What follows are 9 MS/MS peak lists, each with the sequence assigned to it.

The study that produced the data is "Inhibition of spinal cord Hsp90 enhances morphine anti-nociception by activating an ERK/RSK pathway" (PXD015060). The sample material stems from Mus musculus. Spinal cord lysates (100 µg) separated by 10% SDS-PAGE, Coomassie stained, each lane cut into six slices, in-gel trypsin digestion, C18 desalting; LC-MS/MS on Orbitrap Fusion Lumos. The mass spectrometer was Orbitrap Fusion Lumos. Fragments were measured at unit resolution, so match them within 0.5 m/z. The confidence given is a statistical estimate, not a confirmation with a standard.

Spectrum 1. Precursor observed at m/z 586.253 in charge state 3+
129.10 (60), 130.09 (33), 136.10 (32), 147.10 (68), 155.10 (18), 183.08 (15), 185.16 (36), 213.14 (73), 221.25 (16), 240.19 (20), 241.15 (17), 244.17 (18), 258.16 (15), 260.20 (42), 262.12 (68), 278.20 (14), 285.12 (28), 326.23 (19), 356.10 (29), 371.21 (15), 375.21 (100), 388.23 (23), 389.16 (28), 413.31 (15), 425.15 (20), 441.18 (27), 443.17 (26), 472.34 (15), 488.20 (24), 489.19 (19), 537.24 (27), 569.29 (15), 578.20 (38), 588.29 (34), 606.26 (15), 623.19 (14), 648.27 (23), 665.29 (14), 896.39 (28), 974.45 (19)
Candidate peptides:
1) M(+15.99)HASYQETQQMQMK [99%]
Share of listed intensity explained: 45%
Bonds covered: 8 of 13
From protein: Kinectin (Ktn1, Q61595)
Neutral mass: 1755.737 Da
Order taken from the database: M1-H2, Q6-Q9, M11-Q12
Peak assignments:
y1-18	129.10
Imm-Y	136.10
y1	147.10
y2-18	260.20
y2	278.20
b2	285.12
b3	356.10
y3-18	388.23
y3-17	389.16
b4-18	425.15
b4	443.17
y4	537.24
a5	578.20
b5-18	588.29
b5	606.26
y5-17	648.27
y5	665.29

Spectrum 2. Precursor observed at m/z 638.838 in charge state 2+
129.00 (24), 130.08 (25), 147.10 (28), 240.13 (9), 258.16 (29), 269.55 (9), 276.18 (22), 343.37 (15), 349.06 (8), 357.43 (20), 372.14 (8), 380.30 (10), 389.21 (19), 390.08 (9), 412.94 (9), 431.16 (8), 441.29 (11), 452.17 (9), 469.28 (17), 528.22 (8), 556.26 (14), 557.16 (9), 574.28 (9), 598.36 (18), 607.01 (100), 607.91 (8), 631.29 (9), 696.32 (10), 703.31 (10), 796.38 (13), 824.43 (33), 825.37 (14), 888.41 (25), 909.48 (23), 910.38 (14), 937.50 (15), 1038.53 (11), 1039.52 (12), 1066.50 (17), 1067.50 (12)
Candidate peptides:
1) RAQISM(+15.99)GQLEK [99%]
Share of listed intensity explained: 37%
Bonds covered: 6 of 10
From protein: Carbonic anhydrase 14 (Ca14, Q9WVT6)
Neutral mass: 1275.661 Da
Order taken from the database: R1-I4, G7-Q8
Peak assignments:
a1 or y1-18	129.00
y1-17	130.08
y1	147.10
y2-18	258.16
y2	276.18
y3-17	372.14
y3	389.21
a4	441.29
b4-17 or y8-18^2+	452.17
b4	469.28
b5	556.26
y5	574.28
b6	703.31
b8	888.41

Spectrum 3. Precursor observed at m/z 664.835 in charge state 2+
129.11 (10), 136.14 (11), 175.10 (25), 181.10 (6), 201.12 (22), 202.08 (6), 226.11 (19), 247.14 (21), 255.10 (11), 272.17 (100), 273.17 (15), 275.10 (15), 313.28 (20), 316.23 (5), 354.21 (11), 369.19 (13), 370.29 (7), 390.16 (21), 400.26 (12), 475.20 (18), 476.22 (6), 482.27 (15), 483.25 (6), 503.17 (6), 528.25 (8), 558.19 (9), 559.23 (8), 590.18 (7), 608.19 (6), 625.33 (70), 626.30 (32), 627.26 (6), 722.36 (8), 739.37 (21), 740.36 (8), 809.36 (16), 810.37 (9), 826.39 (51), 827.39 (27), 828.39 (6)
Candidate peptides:
1) (-17.03)-QYDISNPQKPR [99%]
Share of listed intensity explained: 71%
Bonds covered: 9 of 10
Neutral mass: 1327.655 Da
Order taken from the database: Q1-Y2
Peak assignments:
Imm-Y	136.14
y1	175.10
a2	247.14
y2-17	255.10
y2	272.17
b2	275.10
y5^2+	313.28
b3	390.16
y3	400.26
a4	475.20
b4	503.17
y4	528.25
b5	590.18
y5	625.33
y5 iso1	626.30
y6-17	722.36
y6	739.37
y6 iso1	740.36
y7	826.39
y7 iso1	827.39

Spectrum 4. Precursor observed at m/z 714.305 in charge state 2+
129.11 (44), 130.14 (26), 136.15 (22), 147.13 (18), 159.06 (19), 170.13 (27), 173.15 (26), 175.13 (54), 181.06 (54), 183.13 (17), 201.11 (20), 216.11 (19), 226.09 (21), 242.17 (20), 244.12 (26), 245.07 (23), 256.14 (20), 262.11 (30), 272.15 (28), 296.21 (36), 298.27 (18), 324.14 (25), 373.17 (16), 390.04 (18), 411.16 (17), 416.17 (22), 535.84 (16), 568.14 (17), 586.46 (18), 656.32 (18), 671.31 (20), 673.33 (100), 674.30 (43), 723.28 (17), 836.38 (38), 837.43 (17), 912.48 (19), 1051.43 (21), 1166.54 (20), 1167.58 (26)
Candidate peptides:
1) NM(+15.99)DSQYPWSQR [99%]
Share of listed intensity explained: 40%
Bonds covered: 5 of 10
From protein: LIM domain kinase 1 (Limk1, P53668)
Neutral mass: 1426.595 Da
Order taken from the database: N1-M2, S4-Q5, P7-Q10
Peak assignments:
Imm-Y	136.15
Imm-W	159.06
y1	175.13
b2-18	244.12
b2	262.11
y3-17	373.17
y5-17	656.32
y5	673.33
y5 iso1	674.30
y6	836.38
y6 iso1	837.43
y8	1051.43
y9	1166.54

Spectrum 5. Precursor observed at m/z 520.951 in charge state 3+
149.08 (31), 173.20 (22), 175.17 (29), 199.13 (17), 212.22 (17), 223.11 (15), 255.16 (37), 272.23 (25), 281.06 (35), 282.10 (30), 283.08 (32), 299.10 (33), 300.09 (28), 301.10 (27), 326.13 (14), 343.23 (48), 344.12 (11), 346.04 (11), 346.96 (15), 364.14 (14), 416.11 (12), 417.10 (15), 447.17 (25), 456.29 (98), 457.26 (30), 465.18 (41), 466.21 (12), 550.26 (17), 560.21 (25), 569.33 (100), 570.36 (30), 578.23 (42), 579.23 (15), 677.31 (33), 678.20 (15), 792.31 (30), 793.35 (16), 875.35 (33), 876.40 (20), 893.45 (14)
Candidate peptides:
1) (-17.03)-QDHTIVDTVLLAPR [99%]
Share of listed intensity explained: 71%
Bonds covered: 11 of 13
From protein: Integrin beta-4 (Itgb4, A2A863)
Neutral mass: 1559.831 Da
Order taken from the database: Q1-H3
Peak assignments:
y1	175.17
a2	199.13
y2-17	255.16
y2	272.23
y3-17	326.13
y3	343.23
b3-18	346.04
b3	364.14
b4-18 or b8^2+	447.17
y4	456.29
y4 iso1	457.26
b4	465.18
b4 iso1	466.21
a5	550.26
b5-18	560.21
y5	569.33
y5 iso1	570.36
b5	578.23
b5 iso1	579.23
b6	677.31
b6 iso1	678.20
b7	792.31
b7 iso1	793.35
b8-18	875.35
b8-18 iso1	876.40
b8	893.45

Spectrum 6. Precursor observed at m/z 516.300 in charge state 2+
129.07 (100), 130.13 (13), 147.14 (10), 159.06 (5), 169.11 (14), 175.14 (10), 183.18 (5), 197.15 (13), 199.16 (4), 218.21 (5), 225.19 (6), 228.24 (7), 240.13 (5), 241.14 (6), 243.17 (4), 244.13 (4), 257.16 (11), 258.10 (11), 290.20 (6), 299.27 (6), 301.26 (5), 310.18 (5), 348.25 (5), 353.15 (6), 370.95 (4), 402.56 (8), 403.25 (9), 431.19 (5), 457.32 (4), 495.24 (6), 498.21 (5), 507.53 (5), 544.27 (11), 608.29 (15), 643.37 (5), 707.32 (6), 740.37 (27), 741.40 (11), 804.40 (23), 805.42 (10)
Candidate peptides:
1) VKPVLM(+15.99)NSK [99%]
Share of listed intensity explained: 43%
Bonds covered: 6 of 8
From protein: Epidermal growth factor receptor substrate 15-like 1 (Eps15l1, Q60902)
Neutral mass: 1030.585 Da
Order taken from the database: V1-K2, N7-S8
Peak assignments:
y1-18	129.07
y1	147.14
b2	228.24
y3	348.25
y4	495.24
y5	608.29
y6	707.32
y7	804.40
y7 iso1	805.42

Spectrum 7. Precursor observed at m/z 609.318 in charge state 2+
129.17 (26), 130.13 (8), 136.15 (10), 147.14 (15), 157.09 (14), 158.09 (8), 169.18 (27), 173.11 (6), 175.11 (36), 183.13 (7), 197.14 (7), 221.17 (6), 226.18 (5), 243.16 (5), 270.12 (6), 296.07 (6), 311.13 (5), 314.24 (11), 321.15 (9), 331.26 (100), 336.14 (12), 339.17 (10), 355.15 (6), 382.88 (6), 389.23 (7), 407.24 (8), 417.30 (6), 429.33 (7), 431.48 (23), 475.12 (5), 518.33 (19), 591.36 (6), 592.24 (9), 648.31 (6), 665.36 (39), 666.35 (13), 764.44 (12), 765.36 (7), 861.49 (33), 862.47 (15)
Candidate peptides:
1) (-17.03)-QASSPVFTNKR [99%]
Share of listed intensity explained: 44%
Bonds covered: 8 of 10
From protein: Leucine zipper protein 1 (Luzp1, Q8R4U7)
Neutral mass: 1216.621 Da
Order taken from the database: Q1-A2, N9-K10
Peak assignments:
y1-18	157.09
y1	175.11
b2	183.13
b3	270.12
b4-18	339.17
y6^2+	382.88
y3	417.30
y7^2+	431.48
y4	518.33
y5-17	648.31
y5	665.36
y5 iso1	666.35
y6	764.44
y6 iso1	765.36
y7	861.49
y7 iso1	862.47

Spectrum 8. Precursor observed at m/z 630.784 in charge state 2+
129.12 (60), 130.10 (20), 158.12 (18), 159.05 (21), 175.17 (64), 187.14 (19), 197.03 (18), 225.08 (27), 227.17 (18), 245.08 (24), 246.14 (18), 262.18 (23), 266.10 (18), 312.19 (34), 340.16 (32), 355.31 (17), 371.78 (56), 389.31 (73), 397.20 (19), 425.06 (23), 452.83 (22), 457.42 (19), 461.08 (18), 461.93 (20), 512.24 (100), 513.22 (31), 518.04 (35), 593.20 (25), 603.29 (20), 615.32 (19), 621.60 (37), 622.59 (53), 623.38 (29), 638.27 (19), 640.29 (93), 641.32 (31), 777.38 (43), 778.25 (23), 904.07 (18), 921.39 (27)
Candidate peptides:
1) (-17.03)-QDIGSHQSYSR [99%]
Share of listed intensity explained: 62%
Bonds covered: 8 of 10
From protein: Hematopoietic progenitor cell antigen CD34 (Cd34, Q64314)
Neutral mass: 1259.553 Da
Order taken from the database: Q1-D2, S8-Y9
Peak assignments:
y1-17	158.12
y1	175.17
b2	227.17
y2-17	245.08
y2	262.18
a3	312.19
b3	340.16
y6^2+	389.31
b4	397.20
y4	512.24
y4 iso1	513.22
y9^2+	518.04
b6-18	603.29
p-18^2+	621.60
p-17^2+	622.59
y5	640.29
y5 iso1	641.32
y6	777.38
y6 iso1	778.25
y8	921.39

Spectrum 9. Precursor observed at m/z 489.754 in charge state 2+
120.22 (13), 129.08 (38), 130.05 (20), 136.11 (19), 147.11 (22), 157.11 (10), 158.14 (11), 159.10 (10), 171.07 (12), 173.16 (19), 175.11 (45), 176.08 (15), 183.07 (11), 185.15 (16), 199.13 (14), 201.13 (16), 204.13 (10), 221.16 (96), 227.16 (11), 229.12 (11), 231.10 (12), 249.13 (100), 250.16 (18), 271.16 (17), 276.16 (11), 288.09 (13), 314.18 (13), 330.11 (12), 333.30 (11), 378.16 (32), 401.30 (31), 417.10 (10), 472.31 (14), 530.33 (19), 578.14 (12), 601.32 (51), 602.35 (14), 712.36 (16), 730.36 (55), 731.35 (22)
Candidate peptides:
1) (-17.03)-QHEAELLR [99%]
Share of listed intensity explained: 62%
Bonds covered: 6 of 7
From protein: Janus kinase and microtubule-interacting protein 3 (Jakmip3, Q5DTN8)
Neutral mass: 977.493 Da
Order taken from the database: Q1-H2
Peak assignments:
y1-18	157.11
y1-17	158.14
y1	175.11
a2	221.16
b2-18	231.10
b2	249.13
y2-17	271.16
y2	288.09
b3	378.16
y3	401.30
y4	530.33
b5	578.14
y5	601.32
y5 iso1	602.35
y6-18	712.36
y6	730.36
y6 iso1	731.35